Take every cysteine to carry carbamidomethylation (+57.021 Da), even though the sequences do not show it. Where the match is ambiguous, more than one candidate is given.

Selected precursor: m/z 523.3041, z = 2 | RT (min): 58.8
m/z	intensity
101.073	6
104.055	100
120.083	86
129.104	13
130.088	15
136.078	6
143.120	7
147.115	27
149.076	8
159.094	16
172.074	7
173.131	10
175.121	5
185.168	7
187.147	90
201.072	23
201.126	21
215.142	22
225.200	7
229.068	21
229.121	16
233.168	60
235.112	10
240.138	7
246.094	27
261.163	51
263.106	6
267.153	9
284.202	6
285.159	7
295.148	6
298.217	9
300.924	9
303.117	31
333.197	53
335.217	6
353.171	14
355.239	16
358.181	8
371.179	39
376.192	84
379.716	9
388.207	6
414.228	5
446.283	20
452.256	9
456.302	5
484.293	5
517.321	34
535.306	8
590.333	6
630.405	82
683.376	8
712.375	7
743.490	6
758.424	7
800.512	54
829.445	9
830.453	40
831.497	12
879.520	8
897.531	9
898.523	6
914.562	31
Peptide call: MNGILALWK
Posterior probability: 0.99
Error: +14.0 ppm
Intensity explained: 42%
Bonds covered: 8 of 8
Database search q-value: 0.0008
Protein match: tRNA pseudouridine synthase B (truB, A0A2X0QRZ1)
Protein positions: 1-9
Species: Brochothrix thermosphacta
Measured neutral mass: 1044.594 Da
What each peak is:
104.055  immonium M
129.104  y1-H2O
130.088  y1-NH3
147.115  y1
159.094  immonium W
229.068  b2-NH3
246.094  b2
284.202  GIL internal
285.159  NGI internal
298.217  ILA internal
303.117  b3
333.197  y2
355.239  GILA internal
446.283  y3
517.321  y4
630.405  y5
743.490  y6
800.512  y7
897.531  y8-NH3
914.562  y8

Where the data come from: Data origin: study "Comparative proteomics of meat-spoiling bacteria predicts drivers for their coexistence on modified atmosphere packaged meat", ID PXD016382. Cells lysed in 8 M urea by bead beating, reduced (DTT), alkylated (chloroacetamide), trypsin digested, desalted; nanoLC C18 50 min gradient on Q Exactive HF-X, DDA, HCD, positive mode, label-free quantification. Experimental condition: material: bacterial cells; medium: meat simulation medium; time: exponential growth phase. Proteins were subjected to digestion with trypsin. Note that the data were acquired on Q Exactive HF-X with HCD fragmentation.